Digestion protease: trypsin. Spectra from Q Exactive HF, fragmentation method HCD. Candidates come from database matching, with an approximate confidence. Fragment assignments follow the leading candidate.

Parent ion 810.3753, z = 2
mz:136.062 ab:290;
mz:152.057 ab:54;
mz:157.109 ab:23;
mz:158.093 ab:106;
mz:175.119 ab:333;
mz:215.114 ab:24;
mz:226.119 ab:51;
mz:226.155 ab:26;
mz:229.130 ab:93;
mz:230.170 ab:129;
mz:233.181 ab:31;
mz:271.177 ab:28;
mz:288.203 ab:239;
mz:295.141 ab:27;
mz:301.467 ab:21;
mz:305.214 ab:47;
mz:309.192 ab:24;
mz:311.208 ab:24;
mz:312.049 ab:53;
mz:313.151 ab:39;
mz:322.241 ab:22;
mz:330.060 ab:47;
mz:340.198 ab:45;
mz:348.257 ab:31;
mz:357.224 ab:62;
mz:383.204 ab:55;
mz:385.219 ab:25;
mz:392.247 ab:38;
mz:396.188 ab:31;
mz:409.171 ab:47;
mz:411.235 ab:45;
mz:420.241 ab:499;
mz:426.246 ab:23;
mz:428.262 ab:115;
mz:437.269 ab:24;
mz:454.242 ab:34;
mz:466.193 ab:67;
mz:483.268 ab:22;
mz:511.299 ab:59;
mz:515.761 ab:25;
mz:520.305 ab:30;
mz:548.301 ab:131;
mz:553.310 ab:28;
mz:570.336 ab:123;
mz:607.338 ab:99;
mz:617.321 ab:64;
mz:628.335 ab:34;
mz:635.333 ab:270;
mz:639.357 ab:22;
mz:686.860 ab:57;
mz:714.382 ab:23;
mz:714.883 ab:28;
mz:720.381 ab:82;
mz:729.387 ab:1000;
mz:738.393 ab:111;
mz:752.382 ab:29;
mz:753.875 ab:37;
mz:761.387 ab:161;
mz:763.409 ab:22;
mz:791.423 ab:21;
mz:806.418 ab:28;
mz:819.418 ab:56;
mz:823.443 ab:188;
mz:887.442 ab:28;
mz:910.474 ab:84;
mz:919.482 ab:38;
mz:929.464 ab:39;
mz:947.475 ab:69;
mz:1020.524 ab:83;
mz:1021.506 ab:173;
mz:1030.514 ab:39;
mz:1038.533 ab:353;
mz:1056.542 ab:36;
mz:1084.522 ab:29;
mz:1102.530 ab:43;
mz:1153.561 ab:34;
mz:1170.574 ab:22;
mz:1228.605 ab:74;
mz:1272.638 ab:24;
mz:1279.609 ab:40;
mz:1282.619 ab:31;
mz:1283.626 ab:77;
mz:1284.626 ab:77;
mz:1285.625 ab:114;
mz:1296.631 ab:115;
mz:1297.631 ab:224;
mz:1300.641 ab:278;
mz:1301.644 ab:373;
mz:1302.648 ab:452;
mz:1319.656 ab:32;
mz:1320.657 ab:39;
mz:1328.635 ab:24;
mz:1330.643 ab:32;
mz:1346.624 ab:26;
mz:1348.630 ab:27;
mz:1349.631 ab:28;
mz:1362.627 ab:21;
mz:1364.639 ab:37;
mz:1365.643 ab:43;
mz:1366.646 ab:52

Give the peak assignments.
y1 at 175.12; y2 at 288.20; b1 at 420.24; b2 at 548.30; b3 at 635.33; b5 at 819.42; b6 at 947.48; y1-H2O at 157.11; y1-NH3 at 158.09; y2-NH3 at 271.18; y3-H3PO4 at 357.22; y4-H3PO4 at 428.26; y8-H3PO4 at 887.44; y10-H3PO4 at 1102.53; b3-H2O at 617.32; b4-H2O at 714.38; b6-H2O at 929.46; b7-CH4SO at 1030.51; a1 at 392.25; a2 at 520.31; a3 at 607.34; a5 at 791.42; a6 at 919.48; prec-H3PO4(2+) at 761.39; int(QSP-H2O) at 295.14; int(QSP) at 313.15; cleaved tag at 305.21

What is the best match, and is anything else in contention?
(+304.21)-DQSPSQM(+15.99)AS(+79.97)LR (confident, 99%)

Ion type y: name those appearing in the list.
y1 and y2.

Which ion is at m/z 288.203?
m/z 288.203 corresponds to y2, i.e. the last 2 residues (LR), charge 1+.